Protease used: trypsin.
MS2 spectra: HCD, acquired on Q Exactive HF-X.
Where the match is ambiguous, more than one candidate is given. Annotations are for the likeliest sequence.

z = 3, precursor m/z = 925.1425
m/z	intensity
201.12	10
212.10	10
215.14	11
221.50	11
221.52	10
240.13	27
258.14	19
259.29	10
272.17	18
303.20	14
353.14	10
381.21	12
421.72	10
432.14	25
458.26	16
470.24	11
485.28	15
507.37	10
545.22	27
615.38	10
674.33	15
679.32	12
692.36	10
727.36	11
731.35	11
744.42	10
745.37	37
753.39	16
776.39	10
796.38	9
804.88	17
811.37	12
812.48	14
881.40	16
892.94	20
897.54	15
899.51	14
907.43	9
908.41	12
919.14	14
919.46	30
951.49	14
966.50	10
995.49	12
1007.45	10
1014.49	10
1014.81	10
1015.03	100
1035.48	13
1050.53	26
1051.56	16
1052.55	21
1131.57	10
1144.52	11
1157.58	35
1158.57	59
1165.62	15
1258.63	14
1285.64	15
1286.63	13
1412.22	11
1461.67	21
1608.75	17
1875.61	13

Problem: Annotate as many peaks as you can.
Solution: 303.20 [y3 +GVK] | 615.38 [y6 +AQL] | 744.42 [y7 +E] | 1461.67 [y13] | 731.35 [y13²⁺] | 1608.75 [y14 +F] | 804.88 [y14²⁺] | 966.50 [y17²⁺ +PLL] | 1015.03 [y18²⁺ +P] | 1050.53 [y19²⁺ +A] | 1158.57 [y21²⁺ +SE] | 1258.63 [y23²⁺ +TV] | 258.14 [b2 +KE] | 458.26 [b4 +TV] | 674.33 [b6 +SE] | 745.37 [b7 +A] | 421.72 [b8²⁺ +P] | 470.24 [b9²⁺ +P] | 1052.55 [b10 +L] | 1165.62 [b11 +L] | 679.32 [y12-NH3²⁺] | 796.38 [y14-NH3²⁺] | 240.13 [b2-H2O] | 727.36 [b7-H2O] | 919.14 [p-H2O³⁺] | 919.46 [p-NH3³⁺] | 201.12 [int TV]

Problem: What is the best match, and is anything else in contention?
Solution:
#1 KETVSEAPPLLFSDEEEKEAQLGVK | 99%